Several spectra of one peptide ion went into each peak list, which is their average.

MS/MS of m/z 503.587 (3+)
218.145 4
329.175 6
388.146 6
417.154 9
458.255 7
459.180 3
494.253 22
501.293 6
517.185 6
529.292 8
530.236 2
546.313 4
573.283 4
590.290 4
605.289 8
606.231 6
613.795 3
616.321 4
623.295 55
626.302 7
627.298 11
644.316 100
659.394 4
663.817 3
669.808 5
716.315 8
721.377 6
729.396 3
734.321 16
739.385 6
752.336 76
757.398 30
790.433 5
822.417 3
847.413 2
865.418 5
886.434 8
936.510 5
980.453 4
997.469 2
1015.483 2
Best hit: KVTEADIEEFEAK (near certain)
Theoretical neutral mass: 1507.7406 Da
Explained intensity: 84%
Cleavages seen: 7 of 12
Fragment matches: 218.145 is y2, 329.175 is y3-H2O, 417.154 is TEAD internal, 458.255 is b4, 494.253 is y4, 501.293 is a5, 529.292 is b5, 605.289 is y5-H2O, 616.321 is a6, 623.295 is y5, 626.302 is b6-H2O, 627.298 is b6-NH3, 644.316 is b6, 729.396 is a7, 734.321 is y6-H2O, 739.385 is b7-H2O, 752.336 is y6, 757.398 is b7, 847.413 is y7-H2O, 865.418 is y7, 886.434 is b8, 980.453 is y8, 997.469 is b9-H2O, 1015.483 is b9

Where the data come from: Organism(s): Zea mays. Ions fragmented via CID.